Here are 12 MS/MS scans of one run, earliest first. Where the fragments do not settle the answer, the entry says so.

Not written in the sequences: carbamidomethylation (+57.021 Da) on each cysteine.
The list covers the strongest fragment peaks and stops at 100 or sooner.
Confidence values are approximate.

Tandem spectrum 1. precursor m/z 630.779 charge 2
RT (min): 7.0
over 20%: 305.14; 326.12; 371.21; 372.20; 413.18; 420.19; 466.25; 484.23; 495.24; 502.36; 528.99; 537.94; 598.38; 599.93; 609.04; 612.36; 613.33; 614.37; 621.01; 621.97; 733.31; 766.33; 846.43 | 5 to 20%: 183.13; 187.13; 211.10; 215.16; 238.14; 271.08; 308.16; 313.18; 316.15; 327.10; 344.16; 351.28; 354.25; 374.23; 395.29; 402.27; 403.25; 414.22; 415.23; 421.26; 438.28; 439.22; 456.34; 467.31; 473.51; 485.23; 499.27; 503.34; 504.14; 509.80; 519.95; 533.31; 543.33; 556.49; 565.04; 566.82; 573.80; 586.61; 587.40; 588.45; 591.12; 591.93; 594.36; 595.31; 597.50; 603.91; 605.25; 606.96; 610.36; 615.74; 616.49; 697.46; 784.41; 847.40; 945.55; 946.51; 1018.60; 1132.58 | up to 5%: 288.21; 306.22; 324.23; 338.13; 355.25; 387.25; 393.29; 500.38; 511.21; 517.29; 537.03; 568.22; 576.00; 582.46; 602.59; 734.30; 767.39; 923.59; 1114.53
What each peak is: none
Sequences that fit: unassigned
Precursor neutral mass: 1259.543 Da

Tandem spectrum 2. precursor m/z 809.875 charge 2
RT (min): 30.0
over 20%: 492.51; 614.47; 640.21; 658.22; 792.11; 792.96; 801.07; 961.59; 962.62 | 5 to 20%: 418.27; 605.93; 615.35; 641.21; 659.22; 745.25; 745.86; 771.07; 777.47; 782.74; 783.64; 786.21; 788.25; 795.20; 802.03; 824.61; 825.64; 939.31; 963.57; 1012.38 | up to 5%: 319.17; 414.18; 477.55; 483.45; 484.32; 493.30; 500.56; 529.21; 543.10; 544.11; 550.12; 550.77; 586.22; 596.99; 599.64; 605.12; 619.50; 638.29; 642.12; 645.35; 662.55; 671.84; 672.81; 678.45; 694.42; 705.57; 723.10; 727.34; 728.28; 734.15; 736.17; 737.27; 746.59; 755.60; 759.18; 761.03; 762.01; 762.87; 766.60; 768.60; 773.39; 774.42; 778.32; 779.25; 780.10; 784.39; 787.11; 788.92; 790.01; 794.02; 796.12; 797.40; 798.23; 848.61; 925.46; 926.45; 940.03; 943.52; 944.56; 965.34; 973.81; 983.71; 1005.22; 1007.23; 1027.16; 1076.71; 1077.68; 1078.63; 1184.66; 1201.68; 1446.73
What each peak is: y3 319.17 | b3 414.18 | y4 418.27 | b4 543.10 | y6 614.47 | y6 M+1 615.35 | b5-H2O 640.21 | b5-H2O M+1 641.21 | b5 658.22 | b5 M+1 659.22 | b6 795.20 | precursor-H2O^2 801.07 | y8 824.61 | y8 M+1 825.64 | y9-H2O 943.52 | y9-NH3 944.56 | y9 961.59 | y9 M+1 962.62 | y10 1076.71 | y10 M+1 1077.68
Sequences that fit:
1) EFDEDHPLPVVGSR and a sodium ion in place of a proton (+21.982 Da), position not fixed by the fragments (good, 90%)
Protein: Large ribosomal subunit protein uL15/eL18 domain-containing protein (Tb05.6E7.1030, Q57U68)
Residues: 56-69
Precursor neutral mass: 1617.735 Da

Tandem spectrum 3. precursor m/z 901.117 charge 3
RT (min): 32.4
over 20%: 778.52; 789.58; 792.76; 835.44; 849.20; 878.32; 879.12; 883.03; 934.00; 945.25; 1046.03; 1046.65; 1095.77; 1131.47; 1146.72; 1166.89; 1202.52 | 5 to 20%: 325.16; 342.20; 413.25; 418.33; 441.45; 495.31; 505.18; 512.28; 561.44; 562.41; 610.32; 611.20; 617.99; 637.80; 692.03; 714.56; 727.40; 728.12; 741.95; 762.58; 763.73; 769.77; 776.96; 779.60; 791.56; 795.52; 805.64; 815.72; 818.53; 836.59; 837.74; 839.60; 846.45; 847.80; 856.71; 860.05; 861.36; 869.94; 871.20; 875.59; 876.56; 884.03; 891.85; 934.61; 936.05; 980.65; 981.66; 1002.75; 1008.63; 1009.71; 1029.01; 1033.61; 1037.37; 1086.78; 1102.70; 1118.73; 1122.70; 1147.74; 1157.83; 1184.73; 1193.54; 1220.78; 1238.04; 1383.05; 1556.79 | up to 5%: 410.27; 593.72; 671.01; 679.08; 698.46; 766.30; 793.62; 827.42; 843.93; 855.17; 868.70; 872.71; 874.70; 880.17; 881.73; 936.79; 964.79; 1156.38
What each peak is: b7 512.28 | b15^2 671.01 | b9 698.46 | b17^2 728.12 | y7 762.58 | y7 M+1 763.73 | y16^2 778.52 | b18^2 792.76 | b10 835.44 | b10 M+1 836.59 | y27^3 849.20 | y8 875.59 | y8 M+1 876.56 | y19^2 934.00 | y20^2 1002.75 | b12 1033.61 | y21^2 1046.03 | y22^2 1095.77 | y11 1118.73 | y23^2 1131.47 | b13 1146.72 | b13 M+1 1147.74 | y24^2 1166.89 | y25^2 1202.52
Sequences that fit:
1) GVAAAAAVSDPTLPPGGEGSVIGNSDNKK + a sodium ion in place of a proton (+21.982 Da) (site open) (tentative, 40%)
Precursor neutral mass: 2700.329 Da

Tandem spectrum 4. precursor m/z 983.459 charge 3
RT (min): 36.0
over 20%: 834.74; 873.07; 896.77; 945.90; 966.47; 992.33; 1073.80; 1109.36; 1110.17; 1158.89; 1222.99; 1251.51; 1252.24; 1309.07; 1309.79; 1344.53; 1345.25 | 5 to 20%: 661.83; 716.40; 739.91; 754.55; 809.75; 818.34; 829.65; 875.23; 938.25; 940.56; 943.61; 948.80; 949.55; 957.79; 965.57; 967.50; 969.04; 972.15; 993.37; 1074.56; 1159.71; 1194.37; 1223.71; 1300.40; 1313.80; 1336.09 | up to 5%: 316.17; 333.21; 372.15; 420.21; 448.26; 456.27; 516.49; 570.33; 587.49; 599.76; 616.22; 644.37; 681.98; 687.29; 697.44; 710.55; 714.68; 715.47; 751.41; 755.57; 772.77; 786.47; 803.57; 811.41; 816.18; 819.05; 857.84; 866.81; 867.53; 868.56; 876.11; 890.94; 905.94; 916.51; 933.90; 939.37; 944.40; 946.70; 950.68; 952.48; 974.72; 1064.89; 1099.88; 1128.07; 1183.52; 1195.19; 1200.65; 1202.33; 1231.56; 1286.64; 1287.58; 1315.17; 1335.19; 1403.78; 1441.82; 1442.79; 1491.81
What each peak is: b3-NH3 316.17 | b3 333.21 | b4 448.26 | b7-NH3 616.22 | y16^3 661.83 | y12^2 754.55 | y13^2 818.34 | y22^3 834.74 | y7 868.56 | y23^3 873.07 | y14^2 875.23 | y24^3 896.77 | y15^2 943.61 | y25^3 945.90 | b10-NH3 949.55 | b10-NH3 M+1 950.68 | b10 966.47 | b10 M+1 967.50 | y16^2 992.33 | y17^2 1073.80 | y18^2 1109.36 | y19^2 1158.89 | b12-NH3 1183.52 | y20^2 1194.37 | b12 1200.65 | y21^2 1222.99 | y22^2 1251.51 | y23^2 1309.07 | b24^2 1309.79 | y24^2 1344.53 | b14 1441.82 | b14 M+1 1442.79
Sequences that fit:
1) NFAN(deam)GGAVAYPHIQSPYEYEEAAHRR (good, 85%)
Mods: deamidation on N4
Chemical formula: C131H186N38O41
Cleavages seen: 16 of 25
Protein: Uncharacterized protein (30M24.380, Q586P5)
Residues: 111-136
Precursor neutral mass: 2947.355 Da

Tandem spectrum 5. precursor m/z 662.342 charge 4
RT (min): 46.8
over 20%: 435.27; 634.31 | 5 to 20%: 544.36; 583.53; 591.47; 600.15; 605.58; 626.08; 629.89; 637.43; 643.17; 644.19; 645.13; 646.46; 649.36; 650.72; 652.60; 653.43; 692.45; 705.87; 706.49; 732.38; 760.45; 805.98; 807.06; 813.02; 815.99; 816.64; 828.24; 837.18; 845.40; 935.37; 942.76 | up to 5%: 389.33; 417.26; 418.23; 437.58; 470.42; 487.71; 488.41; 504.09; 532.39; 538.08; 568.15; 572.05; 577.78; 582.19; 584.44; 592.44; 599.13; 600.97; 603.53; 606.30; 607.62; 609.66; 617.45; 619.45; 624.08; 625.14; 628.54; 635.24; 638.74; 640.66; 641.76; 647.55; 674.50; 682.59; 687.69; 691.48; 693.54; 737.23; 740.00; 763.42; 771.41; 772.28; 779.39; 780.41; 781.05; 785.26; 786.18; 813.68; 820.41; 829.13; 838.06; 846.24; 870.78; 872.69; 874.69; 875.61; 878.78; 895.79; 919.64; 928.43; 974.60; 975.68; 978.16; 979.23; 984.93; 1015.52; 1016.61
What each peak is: y4 389.33 | y11^2 544.36 | y6 591.47 | y6 M+1 592.44 | y7 692.45 | y7 M+1 693.54 | y14^2 or y20^3 705.87 | y8 763.42 | y16^2 805.98 | y23^3 813.02 | b15-H2O^2 or b24-H2O^3 828.24 | y24^3 845.40
Sequences that fit:
1) LPTGYFVEETVHVSLPNATSN(deam)GGKK (good, 90%)
Mods: deamidation on N21
Chemical formula: C118H184N30O39
Cleavages seen: 8 of 24
Protein: Trans-sialidase (Tb09.211.4510, Q38D60)
Residues: 63-87
Precursor neutral mass: 2645.339 Da

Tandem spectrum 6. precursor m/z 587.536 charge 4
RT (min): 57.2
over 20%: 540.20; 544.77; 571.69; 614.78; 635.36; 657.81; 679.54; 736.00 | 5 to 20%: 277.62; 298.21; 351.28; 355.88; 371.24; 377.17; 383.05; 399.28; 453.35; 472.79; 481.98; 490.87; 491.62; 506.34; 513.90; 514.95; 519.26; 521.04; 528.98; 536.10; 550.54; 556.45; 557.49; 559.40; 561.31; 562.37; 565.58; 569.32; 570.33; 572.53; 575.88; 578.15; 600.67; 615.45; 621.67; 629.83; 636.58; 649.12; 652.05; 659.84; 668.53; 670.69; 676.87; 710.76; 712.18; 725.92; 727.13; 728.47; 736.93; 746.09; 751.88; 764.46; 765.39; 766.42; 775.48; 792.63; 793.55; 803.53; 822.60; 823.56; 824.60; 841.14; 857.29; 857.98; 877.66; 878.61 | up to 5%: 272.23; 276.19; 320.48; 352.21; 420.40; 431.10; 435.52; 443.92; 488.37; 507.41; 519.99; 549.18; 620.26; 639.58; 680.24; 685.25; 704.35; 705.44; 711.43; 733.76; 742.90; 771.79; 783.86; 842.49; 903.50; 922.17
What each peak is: y2 276.19 | y3 377.17 | y4 506.34 | y4 M+1 507.41 | y5 635.36 | b12^2 679.54 | b13^2 736.00 | b7 or y6 764.46 | b14^2 or y13^2 792.63 | y14^2 841.14
Sequences that fit:
1) GDQRPLPENLQALLEEETTR plus a calcium ion in place of two protons (+37.947 Da), site not determined (good, 90%)
Protein: Uncharacterized protein (Tb10.26.0050, Q389F9)
Residues: 245-264
Precursor neutral mass: 2346.115 Da

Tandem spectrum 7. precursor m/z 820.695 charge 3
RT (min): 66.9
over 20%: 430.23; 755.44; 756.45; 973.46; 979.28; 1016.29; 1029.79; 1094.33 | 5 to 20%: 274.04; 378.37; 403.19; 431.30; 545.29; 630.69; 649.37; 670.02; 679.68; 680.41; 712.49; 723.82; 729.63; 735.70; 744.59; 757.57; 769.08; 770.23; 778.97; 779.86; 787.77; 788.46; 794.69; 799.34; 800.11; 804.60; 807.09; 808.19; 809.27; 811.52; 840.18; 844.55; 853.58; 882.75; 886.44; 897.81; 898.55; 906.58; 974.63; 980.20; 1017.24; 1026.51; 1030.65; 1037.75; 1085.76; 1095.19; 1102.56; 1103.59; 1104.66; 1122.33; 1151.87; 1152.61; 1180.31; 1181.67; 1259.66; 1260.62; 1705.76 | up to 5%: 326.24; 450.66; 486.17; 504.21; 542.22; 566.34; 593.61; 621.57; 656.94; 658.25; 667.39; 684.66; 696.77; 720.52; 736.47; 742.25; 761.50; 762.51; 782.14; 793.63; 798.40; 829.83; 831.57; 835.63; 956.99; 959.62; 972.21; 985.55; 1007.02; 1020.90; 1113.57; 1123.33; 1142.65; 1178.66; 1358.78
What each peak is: b3 274.04 | b4 403.19 | y4 430.23 | y4 M+1 431.30 | b5-H2O 486.17 | b5 504.21 | y5 545.29 | b12^2 630.69 | y6 658.25 | b6 667.39 | y13^2 712.49 | b14^2 744.59 | y7 755.44 | y7 M+1 756.45 | y14^2 769.08 | b15-H2O^2 778.97 | b15^2 787.77 | y15^2 804.60 | y16^2 840.18 | b16^2 853.58 | y8 886.44 | y17^2 897.81 | y9 973.46 | y9 M+1 974.63 | y18^2 979.28 | b19^2 1016.29 | y19^2 1029.79 | y20^2 1094.33 | y10 1102.56 | y10 M+1 1103.59 | b21^2 1122.33 | y21^2 1151.87 | b16 1705.76
Sequences that fit:
1) TGDETYDAALAEVESMPIDPDAK + a sodium ion in place of a proton (+21.982 Da) (site open) (good, 90%)
Protein: RNA editing associated helicase 2 (REH2, Q581T1)
Residues: 1004-1026
Precursor neutral mass: 2459.063 Da

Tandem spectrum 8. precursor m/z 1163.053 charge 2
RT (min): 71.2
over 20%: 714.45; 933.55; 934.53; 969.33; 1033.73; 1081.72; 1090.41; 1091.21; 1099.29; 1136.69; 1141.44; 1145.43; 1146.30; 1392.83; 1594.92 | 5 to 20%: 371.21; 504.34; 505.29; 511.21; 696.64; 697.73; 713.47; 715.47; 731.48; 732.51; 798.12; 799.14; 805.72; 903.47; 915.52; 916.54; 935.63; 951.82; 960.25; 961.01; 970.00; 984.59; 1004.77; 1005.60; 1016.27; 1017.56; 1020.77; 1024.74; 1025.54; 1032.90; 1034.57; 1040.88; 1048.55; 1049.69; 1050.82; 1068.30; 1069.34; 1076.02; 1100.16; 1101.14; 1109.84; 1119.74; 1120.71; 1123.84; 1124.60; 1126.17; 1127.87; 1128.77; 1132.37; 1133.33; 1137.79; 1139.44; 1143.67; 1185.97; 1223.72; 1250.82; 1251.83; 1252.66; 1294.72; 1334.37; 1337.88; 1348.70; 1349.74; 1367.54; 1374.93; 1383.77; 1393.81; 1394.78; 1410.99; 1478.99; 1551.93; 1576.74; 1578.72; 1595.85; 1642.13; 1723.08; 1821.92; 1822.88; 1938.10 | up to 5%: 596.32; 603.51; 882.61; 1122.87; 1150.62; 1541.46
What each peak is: none
Sequences that fit: unknown
Precursor neutral mass: 2324.091 Da

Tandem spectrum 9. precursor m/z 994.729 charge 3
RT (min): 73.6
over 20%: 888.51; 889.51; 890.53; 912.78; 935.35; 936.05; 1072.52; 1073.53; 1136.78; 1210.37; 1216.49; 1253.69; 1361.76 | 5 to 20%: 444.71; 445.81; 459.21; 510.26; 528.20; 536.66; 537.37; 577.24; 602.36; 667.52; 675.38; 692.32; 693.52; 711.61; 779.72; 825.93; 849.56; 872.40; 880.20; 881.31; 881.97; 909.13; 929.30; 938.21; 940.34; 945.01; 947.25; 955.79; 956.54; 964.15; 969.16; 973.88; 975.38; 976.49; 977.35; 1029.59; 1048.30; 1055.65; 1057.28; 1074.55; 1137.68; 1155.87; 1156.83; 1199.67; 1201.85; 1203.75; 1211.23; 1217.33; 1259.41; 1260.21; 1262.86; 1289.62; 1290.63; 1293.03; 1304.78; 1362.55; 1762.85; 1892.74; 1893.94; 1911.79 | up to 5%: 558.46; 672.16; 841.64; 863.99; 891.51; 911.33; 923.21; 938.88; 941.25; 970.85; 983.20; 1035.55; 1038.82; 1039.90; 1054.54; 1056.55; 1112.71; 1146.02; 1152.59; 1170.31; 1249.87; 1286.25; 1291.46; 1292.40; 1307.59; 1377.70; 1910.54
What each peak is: y7^2 444.71 | b4-H2O 459.21 | y4 577.24 | y10^2 602.36 | y5-NH3 675.38 | y5 692.32 | b15-H2O^2 881.31 | y7 888.51 | y7 M+1 889.51 | y16^2 935.35 | b16^2 955.79 | y8 975.38 | y9-H2O 1054.54 | y9 1072.52 | y9 M+1 1073.53 | y19^2 1136.78 | b20^2 1146.02 | b10 1170.31 | b21^2 or y10 1203.75 | y20^2 1210.37 | y21^2 1253.69 | b11 1307.59 | y23^2 1361.76 | b16-H2O 1892.74 | b16 1910.54
Sequences that fit:
1) EMDTSFCELGDIEDDMPSPVDECLR, carrying a sodium ion in place of a proton (+21.982 Da) at an undetermined site (good, 90%)
Protein: Uncharacterized protein (Tb09.211.0950, Q38E61)
Residues: 93-117
Precursor neutral mass: 2981.165 Da

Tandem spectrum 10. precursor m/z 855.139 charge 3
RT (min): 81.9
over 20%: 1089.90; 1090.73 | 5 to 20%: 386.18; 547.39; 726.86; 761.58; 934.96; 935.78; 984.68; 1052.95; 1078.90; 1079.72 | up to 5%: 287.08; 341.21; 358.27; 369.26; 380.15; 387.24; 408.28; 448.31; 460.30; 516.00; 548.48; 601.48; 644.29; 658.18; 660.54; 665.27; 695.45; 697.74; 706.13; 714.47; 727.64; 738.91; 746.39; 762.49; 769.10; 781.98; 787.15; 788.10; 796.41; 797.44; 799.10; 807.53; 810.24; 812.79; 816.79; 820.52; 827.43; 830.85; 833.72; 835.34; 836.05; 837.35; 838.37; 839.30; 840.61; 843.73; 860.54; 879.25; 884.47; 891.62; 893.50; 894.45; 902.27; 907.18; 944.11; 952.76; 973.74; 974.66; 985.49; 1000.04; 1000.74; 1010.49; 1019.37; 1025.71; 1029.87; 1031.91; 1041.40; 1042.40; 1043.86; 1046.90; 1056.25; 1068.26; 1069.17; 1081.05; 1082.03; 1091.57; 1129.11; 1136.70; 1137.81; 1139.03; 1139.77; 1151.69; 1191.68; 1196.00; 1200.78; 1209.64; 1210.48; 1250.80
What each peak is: none
Sequences that fit: unassigned
Precursor neutral mass: 2562.395 Da

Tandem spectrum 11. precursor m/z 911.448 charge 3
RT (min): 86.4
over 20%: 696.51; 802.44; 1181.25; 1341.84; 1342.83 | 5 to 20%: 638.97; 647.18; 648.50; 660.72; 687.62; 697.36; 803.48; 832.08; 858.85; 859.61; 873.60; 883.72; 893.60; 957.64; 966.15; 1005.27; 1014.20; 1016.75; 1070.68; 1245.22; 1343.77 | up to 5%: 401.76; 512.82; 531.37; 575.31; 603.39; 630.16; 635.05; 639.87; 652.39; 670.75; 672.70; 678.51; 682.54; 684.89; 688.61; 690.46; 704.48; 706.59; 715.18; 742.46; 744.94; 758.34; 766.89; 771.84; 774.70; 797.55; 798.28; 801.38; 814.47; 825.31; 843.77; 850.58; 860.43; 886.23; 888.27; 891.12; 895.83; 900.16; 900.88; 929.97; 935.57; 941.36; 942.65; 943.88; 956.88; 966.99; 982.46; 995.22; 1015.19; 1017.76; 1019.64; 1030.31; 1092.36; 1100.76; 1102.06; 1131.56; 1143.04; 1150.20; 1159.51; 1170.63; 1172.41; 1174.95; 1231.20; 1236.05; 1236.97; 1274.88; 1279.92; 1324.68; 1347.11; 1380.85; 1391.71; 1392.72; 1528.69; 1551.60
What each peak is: b14-H2O^2 687.62 | b14^2 696.51 | y6 802.44 | y14^2 832.08 | b17^2 858.85 | y18^2 1014.20 | y8 1016.75 | y8 M+1 1017.76 | y9 1131.56 | b24^2 1279.92 | y11 1341.84 | y11 M+1 1342.83 | b14 1391.71
Sequences that fit:
1) DSAVGYLPPLGPADPLDTIPFFVHR, carrying a calcium ion in place of two protons (+37.947 Da) at an undetermined site (tentative, 40%)
Precursor neutral mass: 2731.322 Da

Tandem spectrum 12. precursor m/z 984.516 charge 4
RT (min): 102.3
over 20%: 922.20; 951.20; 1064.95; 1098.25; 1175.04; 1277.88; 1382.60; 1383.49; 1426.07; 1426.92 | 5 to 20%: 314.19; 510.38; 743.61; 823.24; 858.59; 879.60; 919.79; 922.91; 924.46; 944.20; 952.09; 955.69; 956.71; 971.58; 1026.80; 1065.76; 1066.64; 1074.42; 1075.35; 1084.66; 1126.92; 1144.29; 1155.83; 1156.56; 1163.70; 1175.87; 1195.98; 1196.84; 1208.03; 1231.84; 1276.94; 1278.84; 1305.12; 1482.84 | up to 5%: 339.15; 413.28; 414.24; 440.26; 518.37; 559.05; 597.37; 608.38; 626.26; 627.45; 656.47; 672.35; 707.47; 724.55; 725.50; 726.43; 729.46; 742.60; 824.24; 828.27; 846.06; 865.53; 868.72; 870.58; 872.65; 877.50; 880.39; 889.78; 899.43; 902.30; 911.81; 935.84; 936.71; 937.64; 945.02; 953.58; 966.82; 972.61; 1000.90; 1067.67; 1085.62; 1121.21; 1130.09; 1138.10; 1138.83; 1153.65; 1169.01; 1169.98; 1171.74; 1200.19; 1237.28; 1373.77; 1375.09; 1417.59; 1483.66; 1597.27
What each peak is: b3 314.19 | b4 413.28 | y16^2 823.24 | y8 865.53 | y25^3 922.20 | y18^2 944.20 | y26^3 951.20 | b10-H2O 953.58 | b10 971.58 | b10 M+1 972.61 | y29^3 or y20-H2O^2 1064.95 | y20^2 1074.42 | b11 1084.66 | b11 M+1 1085.62 | y30^3 1098.25 | y21^2 1138.83 | b12-H2O 1153.65 | y12 1163.70 | b12 1171.74 | y33^3 1175.04 | y22^2 1195.98 | y34^3 1208.03 | y35^3 1231.84 | y23^2 1277.88 | y25^2 1382.60 | y26^2 1426.07 | y27^2 1482.84
Sequences that fit:
1) LEAVGSSVDLISPIYDQ(deam)FLELCAHLGAVASGFSALKR (tentative, 60%)
2) LEAVGSSVDLISPIYDQFLELCAHLGAVASGFSALKR at M+1 (speculative, 30%)
The extra dalton could be deamidation or an isotope peak.
Protein: Pentacotripeptide-repeat region of PRORP domain-containing protein (Tb08.4A8.560, Q57UW6)
Residues: 486-522
Precursor neutral mass: 3934.035 Da

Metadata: The biological material was derived from Trypanosoma brucei brucei TREU927. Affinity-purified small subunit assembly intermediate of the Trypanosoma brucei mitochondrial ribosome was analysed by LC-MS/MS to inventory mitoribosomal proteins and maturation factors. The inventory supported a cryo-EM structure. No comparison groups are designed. Conditions of this sample: strain: TREU927; material: affinity-purified mitoribosomal small subunit assembly intermediate. The proteins underwent trypsin digestion. Acquisition was done on LTQ Orbitrap Elite. Fragment m/z values are accurate only to about 0.5.